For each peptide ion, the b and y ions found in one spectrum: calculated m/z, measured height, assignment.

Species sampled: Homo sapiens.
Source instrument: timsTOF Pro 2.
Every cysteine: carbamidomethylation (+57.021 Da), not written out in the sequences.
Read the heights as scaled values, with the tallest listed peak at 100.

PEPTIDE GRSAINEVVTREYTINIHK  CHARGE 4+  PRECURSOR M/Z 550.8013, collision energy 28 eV
256.153; 22 = y4(2+) | 284.172; 21 = y2 | 301.162; 13 = b3 | 363.219; 25 = y6(2+) | 364.688; 33 = b7(2+) |
372.199; 17 = b4 | 397.256; 15 = y3 | 485.283; 19 = b5 | 511.299; 14 = y4 | 587.322; 12 = y9(2+) |
592.331; 22 = b11(2+) | 599.326; 39 = b6 | 624.383; 17 = y5 | 637.846; 22 = y10(2+) | 656.852; 15 = b12(2+) |
687.380; 100 = y11(2+) | 725.430; 19 = y6 | 728.369; 56 = b7 | 736.915; 32 = y12(2+) | 738.384; 24 = b13(2+) |
788.908; 9 = b14(2+) | 801.436; 52 = y13(2+) | 827.437; 16 = b8 | 858.457; 18 = y14(2+) | 926.505; 8 = b9

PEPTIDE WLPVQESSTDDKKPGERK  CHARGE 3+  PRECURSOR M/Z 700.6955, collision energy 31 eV
300.171; 65 = b2 | 586.331; 65 = y5 | 674.347; 65 = y12(2+) | 714.426; 40 = y6 | 757.878; 48 = b13(2+) |
802.897; 75 = y14(2+) | 852.432; 48 = y15(2+) | 900.958; 100 = y16(2+) | 957.548; 14 = y8

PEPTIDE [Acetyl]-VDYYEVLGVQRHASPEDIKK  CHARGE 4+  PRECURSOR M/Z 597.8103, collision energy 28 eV
388.292; 37 = y3 | 420.177; 22 = b3 | 503.319; 28 = y4 | 512.775; 31 = y9(2+) | 632.361; 42 = y5 |
654.855; 23 = y11(2+) | 729.414; 19 = y6 | 732.900; 53 = y13(2+) | 751.375; 55 = b12(2+) | 789.442; 40 = y14(2+) |
816.446; 31 = y7 | 838.976; 55 = y15(2+) | 887.483; 17 = y8 | 903.497; 100 = y16(2+) | 924.435; 31 = b7 |
985.029; 48 = y17(2+) | 1308.702; 10 = y11

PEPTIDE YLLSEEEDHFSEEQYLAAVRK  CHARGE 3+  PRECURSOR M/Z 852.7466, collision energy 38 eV
277.155; 16 = b2 | 390.239; 57 = b3 | 473.319; 39 = y4 | 474.785; 36 = y8(2+) | 477.271; 74 = b4 |
539.306; 85 = y9(2+) | 544.357; 38 = y5 | 657.441; 80 = y6 | 675.796; 65 = b11(2+) | 735.356; 54 = b6 |
789.407; 70 = y13(2+) | 804.839; 6 = b13(2+) | 820.504; 80 = y7 | 868.868; 76 = b14(2+) | 911.442; 55 = y15(2+) |
948.562; 62 = y8 | 975.963; 43 = y16(2+) | 1006.942; 44 = b16(2+) | 1040.484; 92 = y17(2+) | 1084.000; 100 = y18(2+) |
1116.484; 25 = b9 | 1140.543; 41 = y19(2+) | 1197.085; 43 = y20(2+) | 1206.648; 33 = y10 | 1479.627; 45 = b12

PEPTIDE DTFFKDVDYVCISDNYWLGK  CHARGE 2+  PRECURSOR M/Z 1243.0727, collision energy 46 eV
511.219; 26 = b4 | 780.404; 21 = y6 | 853.409; 75 = b7 | 968.436; 28 = b8 | 982.463; 63 = y8 |
1255.578; 100 = y10 | 1354.646; 85 = y11 | 1390.598; 74 = b11

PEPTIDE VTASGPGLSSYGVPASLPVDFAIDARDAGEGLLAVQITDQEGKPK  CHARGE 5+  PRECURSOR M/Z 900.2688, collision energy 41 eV
621.838; 100 = y11(2+) | 683.372; 38 = b8 | 857.436; 31 = b10 | 902.458; 77 = y8 | 985.015; 13 = y19(2+) |
1015.542; 29 = y9 | 1020.500; 22 = b11 | 1077.521; 14 = b12 | 1176.589; 54 = b13 | 1477.267; 29 = y28(2+)

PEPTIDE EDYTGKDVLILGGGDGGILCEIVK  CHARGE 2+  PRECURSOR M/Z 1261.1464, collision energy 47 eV
359.265; 38 = y3 | 761.423; 23 = y6 | 908.400; 19 = b8 | 988.550; 53 = y9 | 1217.620; 100 = y12 |
1247.652; 11 = b11 | 1274.641; 31 = y13 | 1387.725; 26 = y14

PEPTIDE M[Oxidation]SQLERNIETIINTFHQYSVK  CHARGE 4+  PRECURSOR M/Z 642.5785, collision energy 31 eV
381.201; 100 = y6(2+) | 494.748; 48 = b8(2+) | 559.269; 67 = b9(2+) | 562.280; 63 = y9(2+) | 605.260; 23 = b5 |
609.793; 81 = b10(2+) | 618.822; 68 = y10(2+) | 624.335; 34 = y5 | 725.888; 76 = y12(2+) | 761.394; 73 = y6 |
790.409; 43 = y13(2+) | 908.462; 49 = y7 | 972.486; 63 = b16(2+) | 1009.510; 53 = y8 | 1236.637; 48 = y10

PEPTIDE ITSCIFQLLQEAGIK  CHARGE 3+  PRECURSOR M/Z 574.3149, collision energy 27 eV
215.139; 7 = b2 | 260.197; 4 = y2 | 302.171; 5 = b3 | 317.218; 13 = y3 | 323.182; 9 = y6(2+) |
379.724; 14 = y7(2+) | 388.255; 17 = y4 | 436.266; 9 = y8(2+) | 462.202; 28 = b4 | 500.295; 7 = y9(2+) |
517.298; 36 = y5 | 573.830; 8 = y10(2+) | 575.286; 33 = b5 | 630.372; 4 = y11(2+) | 645.357; 100 = y6 |
710.387; 4 = y12(2+) | 722.354; 31 = b6 | 753.903; 5 = y13(2+) | 758.441; 80 = y7 | 804.427; 6 = y14(2+) |
850.413; 55 = b7 | 871.525; 41 = y8 | 963.497; 13 = b8 | 999.583; 16 = y9 | 1076.581; 2 = b9 |
1146.652; 4 = y10 | 1259.736; 4 = y11 | 1333.682; 1 = b11

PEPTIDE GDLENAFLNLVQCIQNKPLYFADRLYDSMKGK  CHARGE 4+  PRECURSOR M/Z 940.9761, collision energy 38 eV
286.140; 48 = b3 | 415.182; 39 = b4 | 463.270; 47 = y4 | 529.225; 48 = b5 | 550.302; 52 = y5 |
600.262; 47 = b6 | 747.331; 46 = b7 | 797.390; 46 = y13(2+) | 860.415; 38 = b8 | 902.459; 22 = y15(2+) |
941.476; 100 = y8 | 974.458; 37 = b9 | 1028.020; 23 = b18(2+) | 1224.114; 19 = y20(2+) | 1288.143; 22 = y21(2+)

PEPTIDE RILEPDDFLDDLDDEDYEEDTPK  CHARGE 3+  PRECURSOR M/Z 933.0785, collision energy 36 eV
270.192; 26 = b2 | 383.277; 64 = b3 | 493.751; 45 = b8(2+) | 512.319; 52 = b4 | 589.283; 45 = y5 |
607.806; 47 = b10(2+) | 665.320; 100 = b11(2+) | 718.325; 40 = y6 | 779.375; 83 = b13(2+) | 792.315; 51 = y13(2+) |
836.889; 84 = b14(2+) | 839.426; 20 = b7 | 881.389; 28 = y7 | 901.410; 48 = b15(2+) | 906.371; 59 = y15(2+) |
958.923; 31 = b16(2+) | 986.494; 49 = b8 | 996.416; 36 = y8 | 1040.455; 32 = b17(2+) | 1099.578; 5 = b9 |
1104.976; 39 = b18(2+) | 1125.458; 33 = y9 | 1214.605; 23 = b10 | 1227.011; 43 = b20(2+) | 1240.485; 40 = y10 |
1277.535; 13 = b21(2+) | 1329.632; 31 = b11 | 1355.512; 39 = y11 | 1468.596; 20 = y12 | 1583.623; 24 = y13

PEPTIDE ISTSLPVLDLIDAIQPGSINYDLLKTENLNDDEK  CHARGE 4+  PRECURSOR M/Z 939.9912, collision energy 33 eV
389.203; 58 = b4 | 502.287; 36 = b5 | 620.252; 34 = y5 | 698.408; 51 = b7 | 733.336; 32 = y6 |
811.492; 32 = b8 | 912.437; 39 = y15(2+) | 926.519; 30 = b9 | 1012.495; 46 = y17(2+) | 1089.532; 100 = y19(2+) |
1152.688; 45 = b11 | 1153.561; 84 = y20(2+) | 1210.103; 40 = y21(2+) | 1338.751; 43 = b13 | 1340.744; 24 = b25(2+) |
1359.677; 32 = y24(2+) | 1579.894; 24 = b15